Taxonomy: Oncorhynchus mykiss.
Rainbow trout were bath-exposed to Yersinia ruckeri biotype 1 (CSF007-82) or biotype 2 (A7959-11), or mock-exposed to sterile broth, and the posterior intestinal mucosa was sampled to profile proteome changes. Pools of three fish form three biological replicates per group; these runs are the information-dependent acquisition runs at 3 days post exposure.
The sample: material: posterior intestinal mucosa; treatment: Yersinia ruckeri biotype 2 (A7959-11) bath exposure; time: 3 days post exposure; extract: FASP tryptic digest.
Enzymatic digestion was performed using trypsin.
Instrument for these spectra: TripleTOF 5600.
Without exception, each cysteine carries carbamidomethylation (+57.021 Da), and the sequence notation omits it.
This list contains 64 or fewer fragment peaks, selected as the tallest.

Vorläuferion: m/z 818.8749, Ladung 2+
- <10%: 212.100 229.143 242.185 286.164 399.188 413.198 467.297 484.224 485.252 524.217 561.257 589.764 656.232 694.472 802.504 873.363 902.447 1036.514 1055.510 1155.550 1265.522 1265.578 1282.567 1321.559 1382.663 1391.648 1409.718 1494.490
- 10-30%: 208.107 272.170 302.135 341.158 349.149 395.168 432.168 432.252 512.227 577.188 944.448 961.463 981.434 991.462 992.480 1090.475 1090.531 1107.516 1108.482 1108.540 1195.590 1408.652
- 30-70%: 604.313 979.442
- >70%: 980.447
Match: EVSDVQPYDGDGSLR
Estimated confidence: 90%
Chemical formula: C68H105N19O28
Intensity explained: 29%
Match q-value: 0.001
Precursor neutral mass: 1635.735 Da
Fragment ions:
* 302.135 = internal VSD
* 432.252 = y4
* 512.227 = b5-H2O
* 604.313 = y6
* 961.463 = y9-H2O
* 979.442 = y9
* 1090.475 = b10
* 1107.516 = y10
* 1408.652 = y13